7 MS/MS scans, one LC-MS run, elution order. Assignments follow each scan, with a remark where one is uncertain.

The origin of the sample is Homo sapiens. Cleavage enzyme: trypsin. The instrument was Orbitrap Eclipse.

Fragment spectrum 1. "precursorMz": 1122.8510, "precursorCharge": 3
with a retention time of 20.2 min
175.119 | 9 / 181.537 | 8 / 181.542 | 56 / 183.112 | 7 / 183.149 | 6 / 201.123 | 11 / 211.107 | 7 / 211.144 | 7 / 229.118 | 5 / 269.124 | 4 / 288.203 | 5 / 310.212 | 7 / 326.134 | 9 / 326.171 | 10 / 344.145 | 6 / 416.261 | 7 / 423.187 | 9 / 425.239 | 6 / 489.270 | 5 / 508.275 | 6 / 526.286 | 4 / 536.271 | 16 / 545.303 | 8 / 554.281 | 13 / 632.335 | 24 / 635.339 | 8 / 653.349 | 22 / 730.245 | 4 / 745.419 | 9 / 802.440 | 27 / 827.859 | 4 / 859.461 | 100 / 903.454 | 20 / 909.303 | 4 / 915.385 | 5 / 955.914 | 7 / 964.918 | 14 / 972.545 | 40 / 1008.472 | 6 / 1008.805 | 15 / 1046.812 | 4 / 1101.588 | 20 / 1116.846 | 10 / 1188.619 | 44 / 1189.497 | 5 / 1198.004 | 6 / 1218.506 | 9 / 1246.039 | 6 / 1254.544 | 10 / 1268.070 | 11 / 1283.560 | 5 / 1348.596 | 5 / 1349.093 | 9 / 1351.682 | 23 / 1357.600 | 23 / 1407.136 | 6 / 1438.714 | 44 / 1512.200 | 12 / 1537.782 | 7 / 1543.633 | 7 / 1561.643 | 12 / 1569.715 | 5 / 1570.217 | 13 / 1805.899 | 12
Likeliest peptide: EVDPLVYNM[+31.9898]SHEDPGNVSYSEIGGLSEQIR
Certainty: 80%
Annotated peaks: 175.119 = y1, 288.203 = y2, 416.261 = y3, 545.303 = y4, 632.335 = y5, 745.419 = y6, 802.440 = y7, 859.461 = y8, 972.545 = y9, 1101.588 = y10, 1188.619 = y11, 1351.682 = y12, 1438.714 = y13, 1537.782 = y14, 1805.899 = y17, 903.454 = y17²⁺, 1357.600 = y24²⁺, 1407.136 = y25²⁺, 1512.200 = y27²⁺, 1008.472 = y27³⁺, 1569.715 = y28²⁺, 1046.812 = y28³⁺, 229.118 = b2, 344.145 = b3, 554.281 = b5, 653.349 = b6, 1561.643 = b13, 915.385 = b16²⁺, 964.918 = b17²⁺, 1198.004 = b21²⁺, 1254.544 = b22²⁺, 1348.596 = y24-H2O²⁺, 1349.093 = y24-NH3²⁺, 211.107 = b2-H2O, 326.134 = b3-H2O, 423.187 = b4-H2O, 536.271 = b5-H2O, 635.339 = b6-H2O, 1543.633 = b13-H2O, 955.914 = b17-H2O²⁺, 1189.497 = b21-NH3²⁺, 1246.039 = b22-NH3²⁺, 201.123 = a2, 526.286 = a5, 1116.846 = precursor-H2O³⁺, 183.149 = internal-PL-CO, 211.144 = internal-PL, 269.124 = internal-PGN, 310.212 = internal-PLV, 326.171 = internal-DPL, 425.239 = internal-VDPL, 1008.805 = y27³⁺+i, 1570.217 = y28²⁺+i

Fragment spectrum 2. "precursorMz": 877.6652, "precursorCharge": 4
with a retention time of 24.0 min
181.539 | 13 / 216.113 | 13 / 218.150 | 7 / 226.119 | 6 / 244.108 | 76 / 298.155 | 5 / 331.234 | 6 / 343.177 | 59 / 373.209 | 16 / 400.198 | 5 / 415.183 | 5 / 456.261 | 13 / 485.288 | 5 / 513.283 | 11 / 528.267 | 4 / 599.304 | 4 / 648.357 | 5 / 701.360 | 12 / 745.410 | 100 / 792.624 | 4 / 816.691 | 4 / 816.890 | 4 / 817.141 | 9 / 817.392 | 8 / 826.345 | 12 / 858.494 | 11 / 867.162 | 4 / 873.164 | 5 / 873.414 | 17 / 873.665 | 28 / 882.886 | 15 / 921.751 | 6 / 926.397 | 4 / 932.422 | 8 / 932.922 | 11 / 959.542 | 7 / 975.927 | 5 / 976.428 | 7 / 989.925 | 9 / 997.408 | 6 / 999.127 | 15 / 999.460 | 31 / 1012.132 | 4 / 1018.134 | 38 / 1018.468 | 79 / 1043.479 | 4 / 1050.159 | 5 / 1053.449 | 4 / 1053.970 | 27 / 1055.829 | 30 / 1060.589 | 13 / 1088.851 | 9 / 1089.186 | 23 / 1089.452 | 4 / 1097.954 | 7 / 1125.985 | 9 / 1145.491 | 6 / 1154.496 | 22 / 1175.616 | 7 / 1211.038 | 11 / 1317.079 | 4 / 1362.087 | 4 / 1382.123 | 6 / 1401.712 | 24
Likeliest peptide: none found

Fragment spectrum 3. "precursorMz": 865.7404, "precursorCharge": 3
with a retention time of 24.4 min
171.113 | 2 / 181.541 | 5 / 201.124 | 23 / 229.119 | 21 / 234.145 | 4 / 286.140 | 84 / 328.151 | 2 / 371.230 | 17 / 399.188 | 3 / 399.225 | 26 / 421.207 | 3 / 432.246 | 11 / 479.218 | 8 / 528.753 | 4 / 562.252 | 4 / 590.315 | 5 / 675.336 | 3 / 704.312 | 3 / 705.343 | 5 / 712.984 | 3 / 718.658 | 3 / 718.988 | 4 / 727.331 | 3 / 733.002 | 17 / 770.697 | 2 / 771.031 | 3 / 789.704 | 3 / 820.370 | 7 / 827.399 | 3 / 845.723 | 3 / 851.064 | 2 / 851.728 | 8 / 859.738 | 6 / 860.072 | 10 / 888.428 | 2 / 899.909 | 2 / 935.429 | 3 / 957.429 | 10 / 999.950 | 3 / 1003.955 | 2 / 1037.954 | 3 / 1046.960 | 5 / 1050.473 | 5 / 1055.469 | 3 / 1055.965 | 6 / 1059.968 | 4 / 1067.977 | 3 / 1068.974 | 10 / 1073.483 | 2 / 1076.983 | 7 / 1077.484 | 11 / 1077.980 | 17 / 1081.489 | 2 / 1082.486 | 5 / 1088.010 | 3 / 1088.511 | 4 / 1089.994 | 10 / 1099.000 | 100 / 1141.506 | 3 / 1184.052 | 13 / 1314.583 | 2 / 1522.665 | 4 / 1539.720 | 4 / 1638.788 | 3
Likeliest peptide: DLGLPTEAYISVEEVHDDGTPTSK and a sodium ion in place of a proton (+21.982 Da), position not fixed by the fragments
Certainty: 90%
Annotated peaks: 234.145 = y2, 432.246 = y4, 590.315 = y6, 705.343 = y7, 820.370 = y8, 957.429 = y9, 479.218 = y9²⁺, 528.753 = y10²⁺, 1522.665 = y14, 899.909 = y16²⁺, 935.429 = y17²⁺, 999.950 = y18²⁺, 1050.473 = y19²⁺, 1099.000 = y20²⁺, 770.697 = y21³⁺, 1184.052 = y22²⁺, 789.704 = y22³⁺, 827.399 = y23³⁺, 229.119 = b2, 286.140 = b3, 399.225 = b4, 1539.720 = b14, 1638.788 = b15, 888.428 = b16²⁺, 1082.486 = b20²⁺, 1089.994 = y20-H2O²⁺, 1073.483 = b20-H2O²⁺, 201.124 = a2, 371.230 = a4, 859.738 = precursor-H2O³⁺, 860.072 = precursor-NH3³⁺, 171.113 = internal-LG, 328.151 = internal-PTE, 399.188 = internal-PTEA, 562.252 = internal-PTEAY, 675.336 = internal-PTEAYI, 771.031 = y21³⁺+i

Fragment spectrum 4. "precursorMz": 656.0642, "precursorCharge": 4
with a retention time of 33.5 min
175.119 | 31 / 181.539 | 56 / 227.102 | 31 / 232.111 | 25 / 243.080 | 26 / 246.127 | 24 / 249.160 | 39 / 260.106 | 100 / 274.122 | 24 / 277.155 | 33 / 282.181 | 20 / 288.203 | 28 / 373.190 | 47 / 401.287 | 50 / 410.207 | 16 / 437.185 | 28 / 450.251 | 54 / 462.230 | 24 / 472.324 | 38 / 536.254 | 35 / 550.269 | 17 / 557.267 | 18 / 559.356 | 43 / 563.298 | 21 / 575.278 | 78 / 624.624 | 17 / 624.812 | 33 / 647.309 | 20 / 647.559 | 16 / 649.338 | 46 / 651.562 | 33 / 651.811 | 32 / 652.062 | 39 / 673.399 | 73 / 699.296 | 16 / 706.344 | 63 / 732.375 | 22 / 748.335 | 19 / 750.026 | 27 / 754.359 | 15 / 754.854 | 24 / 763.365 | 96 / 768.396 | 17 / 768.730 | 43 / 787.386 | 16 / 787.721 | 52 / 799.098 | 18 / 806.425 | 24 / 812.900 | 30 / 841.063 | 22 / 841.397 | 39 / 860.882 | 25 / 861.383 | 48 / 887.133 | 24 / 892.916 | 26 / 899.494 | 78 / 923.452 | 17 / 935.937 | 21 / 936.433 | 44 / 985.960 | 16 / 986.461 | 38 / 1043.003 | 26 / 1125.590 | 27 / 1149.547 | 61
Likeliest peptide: VC[+57.0215]LYLTSC[+57.0215]VNYVPEPENSALLR, carrying an aluminium ion in place of three protons (+23.958 Da) at an undetermined site
Certainty: 90%
Annotated peaks: 175.119 = y1, 288.203 = y2, 401.287 = y3, 472.324 = y4, 559.356 = y5, 673.399 = y6, 899.494 = y8, 450.251 = y8²⁺, 1149.547 = y10, 575.278 = y10²⁺, 624.812 = y11²⁺, 706.344 = y12²⁺, 763.365 = y13²⁺, 812.900 = y14²⁺, 892.916 = y15²⁺, 936.433 = y16²⁺, 260.106 = b2, 373.190 = b3, 536.254 = b4, 649.338 = b5, 754.359 = y13-H2O²⁺, 754.854 = y13-NH3²⁺, 732.375 = b6-H2O, 232.111 = a2, 651.562 = precursor-H2O⁴⁺, 651.811 = precursor-NH3⁴⁺, 227.102 = internal-PE, 246.127 = internal-C[+57.0215]L-CO, 249.160 = internal-LY-CO, 274.122 = internal-C[+57.0215]L, 277.155 = internal-LY, 437.185 = internal-C[+57.0215]LY, 550.269 = internal-C[+57.0215]LYL, 652.062 = precursor-NH3⁴⁺+i

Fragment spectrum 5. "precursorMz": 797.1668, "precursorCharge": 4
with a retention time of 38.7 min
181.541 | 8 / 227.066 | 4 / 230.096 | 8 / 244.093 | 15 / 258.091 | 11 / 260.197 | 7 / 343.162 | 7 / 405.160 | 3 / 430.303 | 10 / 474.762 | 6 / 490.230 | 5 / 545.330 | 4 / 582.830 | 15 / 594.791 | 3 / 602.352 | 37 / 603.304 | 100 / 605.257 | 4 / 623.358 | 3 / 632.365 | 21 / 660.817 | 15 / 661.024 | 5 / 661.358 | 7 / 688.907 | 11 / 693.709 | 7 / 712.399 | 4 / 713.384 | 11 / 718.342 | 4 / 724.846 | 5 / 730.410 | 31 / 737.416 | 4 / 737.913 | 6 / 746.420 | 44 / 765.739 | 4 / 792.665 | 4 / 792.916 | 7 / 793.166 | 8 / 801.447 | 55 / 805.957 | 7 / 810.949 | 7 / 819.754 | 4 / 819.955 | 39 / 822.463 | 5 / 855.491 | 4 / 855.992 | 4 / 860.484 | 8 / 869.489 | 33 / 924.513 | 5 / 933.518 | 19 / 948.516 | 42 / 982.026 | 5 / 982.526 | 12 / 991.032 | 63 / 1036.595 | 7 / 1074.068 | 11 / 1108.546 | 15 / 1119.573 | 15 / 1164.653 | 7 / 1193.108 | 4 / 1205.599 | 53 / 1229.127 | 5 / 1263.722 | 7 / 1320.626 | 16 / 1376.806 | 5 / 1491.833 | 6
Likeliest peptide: KLW[+15.9949]HQLTLQVLDFVQDPC[+57.0215]FAQGDGLIK
Certainty: 70%
Annotated peaks: 260.197 = y2, 430.303 = y4, 545.330 = y5, 602.352 = y6, 730.410 = y7, 801.447 = y8, 948.516 = y9, 474.762 = y9²⁺, 1108.546 = y10, 1205.599 = y11, 603.304 = y11²⁺, 1320.626 = y12, 660.817 = y12²⁺, 724.846 = y13²⁺, 822.463 = b6, 1036.595 = b8, 1164.653 = b9, 582.830 = b9²⁺, 1263.722 = b10, 632.365 = b10²⁺, 1376.806 = b11, 688.907 = b11²⁺, 1491.833 = b12, 746.420 = b12²⁺, 819.955 = b13²⁺, 869.489 = b14²⁺, 933.518 = b15²⁺, 991.032 = b16²⁺, 661.024 = b16³⁺, 1119.573 = b18²⁺, 1193.108 = b19²⁺, 712.399 = y7-H2O, 713.384 = y7-NH3, 594.791 = y11-NH3²⁺, 623.358 = b10-H2O²⁺, 737.416 = b12-H2O²⁺, 737.913 = b12-NH3²⁺, 810.949 = b13-H2O²⁺, 860.484 = b14-H2O²⁺, 924.513 = b15-H2O²⁺, 982.026 = b16-H2O²⁺, 982.526 = b16-NH3²⁺, 792.665 = precursor-H2O⁴⁺, 792.916 = precursor-NH3⁴⁺, 230.096 = internal-PC[+57.0215]-CO, 244.093 = internal-QD, 258.091 = internal-PC[+57.0215], 343.162 = internal-VQD, 405.160 = internal-PC[+57.0215]F, 490.230 = internal-DFVQ, 661.358 = b16³⁺+i, 793.166 = precursor-NH3⁴⁺+i

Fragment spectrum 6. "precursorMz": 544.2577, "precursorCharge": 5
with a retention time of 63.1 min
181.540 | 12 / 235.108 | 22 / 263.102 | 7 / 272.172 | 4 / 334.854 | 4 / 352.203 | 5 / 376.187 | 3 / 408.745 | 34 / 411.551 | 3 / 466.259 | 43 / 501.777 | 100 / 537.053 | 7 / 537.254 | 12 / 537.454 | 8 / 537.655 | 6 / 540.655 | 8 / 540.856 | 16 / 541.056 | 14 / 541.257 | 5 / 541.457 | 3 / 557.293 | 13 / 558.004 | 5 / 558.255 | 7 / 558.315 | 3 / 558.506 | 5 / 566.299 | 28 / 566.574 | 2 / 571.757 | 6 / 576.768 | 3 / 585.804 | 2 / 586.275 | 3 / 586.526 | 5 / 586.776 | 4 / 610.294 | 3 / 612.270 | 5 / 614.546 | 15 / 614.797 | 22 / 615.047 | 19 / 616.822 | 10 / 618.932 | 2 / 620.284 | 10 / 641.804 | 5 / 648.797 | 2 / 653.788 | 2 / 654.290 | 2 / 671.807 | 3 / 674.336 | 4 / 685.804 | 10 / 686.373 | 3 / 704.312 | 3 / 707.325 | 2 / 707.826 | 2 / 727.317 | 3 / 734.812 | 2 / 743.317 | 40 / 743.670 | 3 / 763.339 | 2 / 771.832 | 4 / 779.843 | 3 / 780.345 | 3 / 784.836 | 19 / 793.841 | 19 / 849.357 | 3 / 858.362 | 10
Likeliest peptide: DFLLPFLEEPMDTEADLQFRPR with a calcium ion in place of two protons (+37.947 Da); the site is not settled
Certainty: 90%
Annotated peaks: 272.172 = y2, 352.203 = y5²⁺, 408.745 = y6²⁺, 466.259 = y7²⁺, 501.777 = y8²⁺, 334.854 = y8³⁺, 566.299 = y9²⁺, 616.822 = y10²⁺, 411.551 = y10³⁺, 674.336 = y11²⁺, 743.670 = y18³⁺, 263.102 = b2, 376.187 = b3, 558.315 = y4-NH3, 686.373 = y5-NH3, 557.293 = y9-H2O²⁺, 235.108 = a2, 540.655 = precursor-H2O⁵⁺, 540.856 = precursor-NH3⁵⁺, 541.056 = precursor-NH3⁵⁺+i, 541.257 = precursor-NH3⁵⁺+2i, 541.457 = precursor-NH3⁵⁺+3i

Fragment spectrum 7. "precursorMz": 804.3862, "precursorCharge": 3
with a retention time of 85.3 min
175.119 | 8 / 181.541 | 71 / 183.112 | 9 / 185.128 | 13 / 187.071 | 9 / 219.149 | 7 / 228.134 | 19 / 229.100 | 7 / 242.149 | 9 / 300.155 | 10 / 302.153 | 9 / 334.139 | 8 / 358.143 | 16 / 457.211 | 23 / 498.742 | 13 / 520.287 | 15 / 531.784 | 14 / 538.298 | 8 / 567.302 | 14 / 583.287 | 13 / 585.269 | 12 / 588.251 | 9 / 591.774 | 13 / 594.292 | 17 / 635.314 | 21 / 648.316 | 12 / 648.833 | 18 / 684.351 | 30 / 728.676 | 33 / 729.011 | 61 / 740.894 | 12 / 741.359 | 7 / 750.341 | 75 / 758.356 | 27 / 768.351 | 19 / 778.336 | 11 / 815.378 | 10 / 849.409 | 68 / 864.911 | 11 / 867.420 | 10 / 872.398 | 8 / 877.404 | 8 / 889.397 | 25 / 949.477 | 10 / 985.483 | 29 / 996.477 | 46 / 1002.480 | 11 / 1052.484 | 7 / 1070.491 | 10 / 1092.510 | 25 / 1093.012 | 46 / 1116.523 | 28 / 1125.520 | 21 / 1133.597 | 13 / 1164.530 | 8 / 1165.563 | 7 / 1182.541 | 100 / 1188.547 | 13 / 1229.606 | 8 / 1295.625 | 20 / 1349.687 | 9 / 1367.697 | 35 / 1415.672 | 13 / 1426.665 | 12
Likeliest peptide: none found